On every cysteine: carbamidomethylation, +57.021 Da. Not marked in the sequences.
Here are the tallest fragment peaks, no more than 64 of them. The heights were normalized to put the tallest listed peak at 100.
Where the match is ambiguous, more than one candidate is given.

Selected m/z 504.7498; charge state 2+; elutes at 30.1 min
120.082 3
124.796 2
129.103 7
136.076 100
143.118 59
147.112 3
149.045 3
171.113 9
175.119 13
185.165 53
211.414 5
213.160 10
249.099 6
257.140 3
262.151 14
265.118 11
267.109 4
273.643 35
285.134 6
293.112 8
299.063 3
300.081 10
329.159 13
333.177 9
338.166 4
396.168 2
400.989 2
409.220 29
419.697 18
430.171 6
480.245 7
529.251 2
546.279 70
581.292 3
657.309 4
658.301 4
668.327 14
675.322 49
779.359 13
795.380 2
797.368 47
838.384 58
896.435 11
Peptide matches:
- GLYEHFSR	very high
Elemental formula: C46H65N13O13
Mass error: +2.5 ppm
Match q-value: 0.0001
Protein: 4-hydroxy-tetrahydrodipicolinate synthase (dapA, Q57E96)
Order not fixed by the main ion series: G1-L2
Ion assignments: imm Y 136.076, y4+ 546.279, a2+ 143.118, y6+ 838.384, y5+ 675.322, y4++ 273.643, y3+ 409.220, y6++ 419.697, y2+ 262.151, y1+ 175.119, y5-H2O++ 329.159, internal YE-CO 265.118, b2+ 171.113, internal YE 293.112, internal HF 285.134, internal YEH 430.171, internal EH-H2O 249.099, y5-H2O+ 657.309, y5++ 338.166, y5-NH3+ 658.301, internal EH 267.109, imm F 120.082, internal HF-CO 257.140, y4-NH3+ 529.251
Another precursor seems to contribute: LVESTFADK (2+), giving y1+ 147.112, b2+ 213.160, y3+ 333.177, y4+ 480.245, y5+ 581.292, y6+ 668.327, y7+ 797.368, y8+ 896.435

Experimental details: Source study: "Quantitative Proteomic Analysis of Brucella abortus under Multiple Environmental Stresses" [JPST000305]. Source species: Brucella abortus. The sample: strain: 104-M; material: cells. The peptides come from proteins digested with trypsin. Tandem mass spectra were obtained on Q Exactive.